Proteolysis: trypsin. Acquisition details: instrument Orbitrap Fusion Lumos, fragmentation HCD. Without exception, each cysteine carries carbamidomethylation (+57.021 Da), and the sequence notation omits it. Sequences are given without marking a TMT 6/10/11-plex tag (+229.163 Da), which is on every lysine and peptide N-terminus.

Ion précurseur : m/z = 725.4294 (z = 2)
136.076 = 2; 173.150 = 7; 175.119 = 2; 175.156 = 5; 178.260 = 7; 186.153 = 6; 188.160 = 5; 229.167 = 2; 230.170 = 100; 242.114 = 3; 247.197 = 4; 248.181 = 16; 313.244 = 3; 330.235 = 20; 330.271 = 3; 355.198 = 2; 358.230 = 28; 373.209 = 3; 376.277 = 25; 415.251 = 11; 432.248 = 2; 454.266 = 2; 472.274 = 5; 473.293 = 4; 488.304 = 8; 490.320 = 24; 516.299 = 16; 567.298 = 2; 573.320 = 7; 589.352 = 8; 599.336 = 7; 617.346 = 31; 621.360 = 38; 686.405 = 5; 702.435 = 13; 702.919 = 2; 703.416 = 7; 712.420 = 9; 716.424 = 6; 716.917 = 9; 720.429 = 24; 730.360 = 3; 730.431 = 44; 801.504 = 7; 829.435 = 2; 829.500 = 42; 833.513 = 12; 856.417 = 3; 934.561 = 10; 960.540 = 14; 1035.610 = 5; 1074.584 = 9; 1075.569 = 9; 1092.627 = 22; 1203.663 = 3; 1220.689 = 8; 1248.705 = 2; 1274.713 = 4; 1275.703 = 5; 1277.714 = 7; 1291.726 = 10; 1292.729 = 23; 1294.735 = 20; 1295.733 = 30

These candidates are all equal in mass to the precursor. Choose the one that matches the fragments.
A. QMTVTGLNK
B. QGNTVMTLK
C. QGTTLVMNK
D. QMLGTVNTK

C, which is QGTTLVMNK. Count the b and y ions that match: 6 for A, 6 for B, 16 for C and 4 for D.

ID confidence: near certain
Identified fragments: intact tag = 230.170; b5+ = 730.431; b6+ = 829.500; y3+ = 621.360; b4+ = 617.346; b1+ = 358.230; y1+ = 376.277; y4+ = 720.429; y2+ = 490.320; y8+ = 1092.627; a1+ = 330.235; b3+ = 516.299; b7+ = 960.540; a5+ = 702.435; y5+ = 833.513; b2+ = 415.251; y6+ = 934.561; b5-H2O+ = 712.420; b8+ = 1074.584; precursor-NH3++ = 716.917; a3+ = 488.304; a4+ = 589.352; a6+ = 801.504; b4-H2O+ = 599.336; precursor-H2O++ = 716.424; y7+ = 1035.610; y2-NH3+ = 473.293; int GTTL = 373.209